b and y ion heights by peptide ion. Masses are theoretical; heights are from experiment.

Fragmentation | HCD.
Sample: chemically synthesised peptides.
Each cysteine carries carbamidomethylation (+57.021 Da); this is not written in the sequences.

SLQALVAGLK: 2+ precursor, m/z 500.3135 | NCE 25
m/z:147.113 intensity:4 assignment:y1
m/z:201.123 intensity:45 assignment:b2
m/z:300.708 intensity:2 assignment:y6++
m/z:317.218 intensity:9 assignment:y3
m/z:329.182 intensity:18 assignment:b3
m/z:388.255 intensity:22 assignment:y4
m/z:400.255 intensity:34 assignment:y8++
m/z:456.797 intensity:7 assignment:y9++
m/z:487.324 intensity:20 assignment:y5
m/z:513.303 intensity:4 assignment:b5
m/z:600.408 intensity:28 assignment:y6
m/z:612.372 intensity:2 assignment:b6
m/z:671.445 intensity:82 assignment:y7
m/z:799.504 intensity:100 assignment:y8

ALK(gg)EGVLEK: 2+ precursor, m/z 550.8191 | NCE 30
m/z:147.113 intensity:44 assignment:y1
m/z:185.128 intensity:29 assignment:b2
m/z:276.155 intensity:22 assignment:y2
m/z:389.239 intensity:25 assignment:y3
m/z:427.266 intensity:48 assignment:b3
m/z:458.759 intensity:85 assignment:y7++
m/z:488.308 intensity:5 assignment:y4
m/z:515.301 intensity:55 assignment:y8++
m/z:545.329 intensity:46 assignment:y5
m/z:556.309 intensity:9 assignment:b4
m/z:674.372 intensity:95 assignment:y6
m/z:712.399 intensity:7 assignment:b6
m/z:825.483 intensity:11 assignment:b7
m/z:916.510 intensity:100 assignment:y7
m/z:954.525 intensity:5 assignment:b8
m/z:1029.594 intensity:5 assignment:y8

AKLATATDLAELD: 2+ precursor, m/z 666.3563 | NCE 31
m/z:134.045 intensity:19 assignment:y1
m/z:200.139 intensity:8 assignment:b2
m/z:247.129 intensity:84 assignment:y2
m/z:313.223 intensity:6 assignment:b3
m/z:376.171 intensity:5 assignment:y3
m/z:384.261 intensity:8 assignment:b4
m/z:386.714 intensity:3 assignment:b8++
m/z:443.256 intensity:9 assignment:b9++
m/z:447.209 intensity:2 assignment:y4
m/z:478.774 intensity:6 assignment:b10++
m/z:485.308 intensity:7 assignment:b5
m/z:543.295 intensity:7 assignment:b11++
m/z:556.345 intensity:8 assignment:b6
m/z:657.393 intensity:6 assignment:b7
m/z:772.420 intensity:21 assignment:b8
m/z:885.504 intensity:26 assignment:b9
m/z:956.541 intensity:36 assignment:b10
m/z:1085.584 intensity:100 assignment:b11
m/z:1198.668 intensity:1 assignment:b12

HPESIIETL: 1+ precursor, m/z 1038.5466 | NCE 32
m/z:132.102 intensity:3 assignment:y1
m/z:233.150 intensity:5 assignment:y2
m/z:235.119 intensity:100 assignment:b2
m/z:364.162 intensity:18 assignment:b3
m/z:451.194 intensity:22 assignment:b4
m/z:564.278 intensity:37 assignment:b5
m/z:677.362 intensity:35 assignment:b6
m/z:804.435 intensity:3 assignment:y7
m/z:806.404 intensity:33 assignment:b7
m/z:901.488 intensity:30 assignment:y8
m/z:907.452 intensity:27 assignment:b8

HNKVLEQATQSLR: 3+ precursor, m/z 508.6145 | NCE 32
m/z:175.119 intensity:24 assignment:y1
m/z:240.140 intensity:2 assignment:b4++
m/z:252.150 intensity:2 assignment:y4++
m/z:288.203 intensity:7 assignment:y2
m/z:296.682 intensity:5 assignment:b5++
m/z:302.674 intensity:7 assignment:y5++
m/z:338.193 intensity:3 assignment:y6++
m/z:361.203 intensity:15 assignment:b6++
m/z:375.235 intensity:40 assignment:y3
m/z:380.204 intensity:17 assignment:b3
m/z:425.233 intensity:11 assignment:b7++
m/z:460.751 intensity:5 assignment:b8++
m/z:479.272 intensity:14 assignment:b4
m/z:503.294 intensity:50 assignment:y4
m/z:511.275 intensity:2 assignment:b9++
m/z:592.357 intensity:20 assignment:b5
m/z:604.341 intensity:100 assignment:y5
m/z:675.378 intensity:73 assignment:y6
m/z:721.399 intensity:31 assignment:b6
m/z:803.437 intensity:27 assignment:y7
m/z:849.458 intensity:10 assignment:b7
m/z:920.495 intensity:6 assignment:b8
m/z:932.480 intensity:6 assignment:y8